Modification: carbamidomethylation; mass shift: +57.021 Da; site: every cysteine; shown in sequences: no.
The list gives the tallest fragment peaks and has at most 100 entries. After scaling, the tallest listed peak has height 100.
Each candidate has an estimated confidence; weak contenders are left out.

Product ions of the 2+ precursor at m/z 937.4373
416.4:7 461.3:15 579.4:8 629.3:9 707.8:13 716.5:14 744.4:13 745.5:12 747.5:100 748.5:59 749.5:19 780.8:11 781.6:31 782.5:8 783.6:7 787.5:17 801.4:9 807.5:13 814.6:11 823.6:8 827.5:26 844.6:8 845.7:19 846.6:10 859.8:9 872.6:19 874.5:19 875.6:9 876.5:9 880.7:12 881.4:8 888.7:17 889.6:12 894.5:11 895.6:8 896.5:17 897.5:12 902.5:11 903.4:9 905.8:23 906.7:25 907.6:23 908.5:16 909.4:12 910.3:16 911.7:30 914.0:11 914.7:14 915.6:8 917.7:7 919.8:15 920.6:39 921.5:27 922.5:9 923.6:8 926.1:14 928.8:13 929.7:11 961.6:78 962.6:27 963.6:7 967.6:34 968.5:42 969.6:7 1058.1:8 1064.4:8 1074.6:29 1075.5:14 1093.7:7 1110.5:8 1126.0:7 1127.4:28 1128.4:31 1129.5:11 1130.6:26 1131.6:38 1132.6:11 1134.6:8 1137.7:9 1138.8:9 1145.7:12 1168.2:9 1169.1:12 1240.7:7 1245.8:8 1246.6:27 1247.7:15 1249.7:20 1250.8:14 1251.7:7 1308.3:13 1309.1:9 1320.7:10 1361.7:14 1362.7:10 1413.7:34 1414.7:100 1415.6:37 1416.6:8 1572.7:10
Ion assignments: 416.4 is y4, 579.4 is y5, 747.5 is y7, 967.6 is y9, 1130.6 is y10, 1245.8 is y11, 1413.7 is y13, 461.3 is b4, 629.3 is b6, 744.4 is b7, 1110.5 is b10-NH3, 716.5 is a7, 748.5 is y7 13C
Potential peptides:
1. LAEM[Oxidation]PADYGYPAYLGAR	0.90
Mass error: -6.2 ppm; Intensity explained: 19%; Cleavages seen: 7 of 16; Measured neutral mass: 1872.860 Da; Stretches of unproven order: L1-M4, P5-A6, G9-Y10, P11-A12, L14-R17

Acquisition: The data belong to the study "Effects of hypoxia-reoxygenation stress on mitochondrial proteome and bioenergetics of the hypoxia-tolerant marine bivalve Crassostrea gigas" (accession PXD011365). Sample source (organism): Magallana gigas. Sample details: material: gill mitochondria; extract: phosphoprotein-enriched mitochondrial proteins. The digestion used trypsin. Low-resolution MS/MS; allow 0.5 m/z on fragment masses.